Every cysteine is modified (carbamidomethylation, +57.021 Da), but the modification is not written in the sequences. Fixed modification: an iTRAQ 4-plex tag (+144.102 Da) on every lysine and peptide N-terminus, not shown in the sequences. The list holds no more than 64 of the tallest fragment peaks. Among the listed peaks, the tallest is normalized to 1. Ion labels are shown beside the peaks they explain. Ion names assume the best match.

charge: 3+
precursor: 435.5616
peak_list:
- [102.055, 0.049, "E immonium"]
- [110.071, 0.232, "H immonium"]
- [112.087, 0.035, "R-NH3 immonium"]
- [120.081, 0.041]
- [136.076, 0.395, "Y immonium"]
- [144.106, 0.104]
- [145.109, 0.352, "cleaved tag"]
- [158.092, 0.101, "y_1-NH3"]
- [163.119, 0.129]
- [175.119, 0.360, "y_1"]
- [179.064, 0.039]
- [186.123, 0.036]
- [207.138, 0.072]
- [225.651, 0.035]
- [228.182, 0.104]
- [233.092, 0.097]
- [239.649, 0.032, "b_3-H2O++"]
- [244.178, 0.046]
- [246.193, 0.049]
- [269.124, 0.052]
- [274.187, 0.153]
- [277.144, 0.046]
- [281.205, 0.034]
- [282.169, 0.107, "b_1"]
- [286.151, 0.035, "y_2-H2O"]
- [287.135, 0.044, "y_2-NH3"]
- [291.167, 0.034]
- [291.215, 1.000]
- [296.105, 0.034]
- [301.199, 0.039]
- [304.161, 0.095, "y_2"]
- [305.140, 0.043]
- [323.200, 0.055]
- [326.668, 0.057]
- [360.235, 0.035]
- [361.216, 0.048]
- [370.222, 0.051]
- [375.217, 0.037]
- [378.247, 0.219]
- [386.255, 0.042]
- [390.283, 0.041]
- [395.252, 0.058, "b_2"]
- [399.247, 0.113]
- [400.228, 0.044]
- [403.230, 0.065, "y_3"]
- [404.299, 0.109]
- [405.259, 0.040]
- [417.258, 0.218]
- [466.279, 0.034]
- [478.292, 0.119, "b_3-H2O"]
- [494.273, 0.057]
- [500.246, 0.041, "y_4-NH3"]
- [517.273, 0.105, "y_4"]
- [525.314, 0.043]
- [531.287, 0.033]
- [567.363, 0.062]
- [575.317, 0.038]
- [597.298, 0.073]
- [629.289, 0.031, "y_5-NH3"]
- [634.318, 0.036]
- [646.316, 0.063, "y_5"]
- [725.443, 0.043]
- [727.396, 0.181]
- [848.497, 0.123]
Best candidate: HLTYENVER
Chance of being right: 99%
Modified residues: only the fixed ones | Elemental formula: C54[13C]3H89N16[15N]O18 | Bonds covered: 7 of 8 | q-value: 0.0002

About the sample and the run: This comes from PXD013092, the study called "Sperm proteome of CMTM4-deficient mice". The sample was taken from Mus musculus. The protease used was trypsin. Mass spectrometer used: Q Exactive.